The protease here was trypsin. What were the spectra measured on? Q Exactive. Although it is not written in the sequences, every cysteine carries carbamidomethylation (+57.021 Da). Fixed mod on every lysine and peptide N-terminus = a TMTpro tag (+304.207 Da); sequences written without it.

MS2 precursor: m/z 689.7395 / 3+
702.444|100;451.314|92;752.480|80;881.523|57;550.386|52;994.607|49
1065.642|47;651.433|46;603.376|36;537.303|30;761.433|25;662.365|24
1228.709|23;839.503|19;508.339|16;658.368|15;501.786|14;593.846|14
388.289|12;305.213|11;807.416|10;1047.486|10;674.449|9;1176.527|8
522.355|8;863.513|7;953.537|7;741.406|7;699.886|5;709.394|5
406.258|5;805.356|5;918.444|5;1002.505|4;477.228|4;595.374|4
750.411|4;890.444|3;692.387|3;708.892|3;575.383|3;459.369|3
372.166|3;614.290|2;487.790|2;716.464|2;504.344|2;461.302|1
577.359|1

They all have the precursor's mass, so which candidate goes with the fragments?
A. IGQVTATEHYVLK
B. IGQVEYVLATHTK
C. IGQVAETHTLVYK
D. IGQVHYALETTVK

IGQVHYALETTVK, labeled D. How many b and y ions does each candidate match? 3 for A, 3 for B, 3 for C and 16 for D.

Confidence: very strong, 99%
Annotation:
305.213  whole tag
372.166  int. HYA
451.314  y1
501.786  b6(2+)
537.303  b7(2+)
550.386  y2
575.383  a3
593.846  b8(2+)
603.376  b3
651.433  y3
658.368  b9(2+)
674.449  a4
699.886  b10-H2O(2+)
702.444  b4
708.892  b10(2+)
709.394  b10(2+) isotope
750.411  b11-H2O(2+)
752.480  y4
839.503  b5
863.513  y5-H2O
881.523  y5
994.607  y6
1065.642  y7
1228.709  y8